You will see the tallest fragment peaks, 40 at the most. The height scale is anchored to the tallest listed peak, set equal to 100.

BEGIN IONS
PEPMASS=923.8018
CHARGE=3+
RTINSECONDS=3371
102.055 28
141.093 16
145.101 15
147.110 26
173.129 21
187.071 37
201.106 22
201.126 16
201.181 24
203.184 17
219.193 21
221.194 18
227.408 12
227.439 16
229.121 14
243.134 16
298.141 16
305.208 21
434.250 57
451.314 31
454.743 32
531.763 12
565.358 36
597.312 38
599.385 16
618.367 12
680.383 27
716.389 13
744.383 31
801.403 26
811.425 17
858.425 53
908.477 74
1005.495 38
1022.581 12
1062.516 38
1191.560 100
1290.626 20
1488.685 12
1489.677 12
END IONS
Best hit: (+304.21)-EYFGGFGEVESIELPMDNK(+304.21)
Chance of being right: 99%
PTMs: an iTRAQ 8-plex tag on the N-terminus and an iTRAQ 8-plex tag on K19 | Chemical formula: C111[13C]14H189N27[15N]2O39S | Theoretical neutral mass: 2768.3829 Da | Mass error: +0.3 ppm | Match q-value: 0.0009 | Order taken from the database: E10-L14
Marked peaks: b8 1191.56; y5 908.48; b1 434.25; b5 858.43; b7 1062.52; b2 597.31; b6 1005.50; internal-GE 187.07; y2 565.36; y5++ 454.74; b3 744.38; y1 451.31; immonium E 102.06; y3 680.38; b4 801.40; tag ion 305.21; b9 1290.63; y4 811.43; internal-IE 243.13; a3 716.39; b11-H2O M+1 1489.68; b11-H2O 1488.69

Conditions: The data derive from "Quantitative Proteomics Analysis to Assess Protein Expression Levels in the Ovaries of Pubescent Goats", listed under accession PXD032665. Organism(s): Capra hircus. Digestion enzyme: trypsin. The mass spectrometer was Q Exactive HF.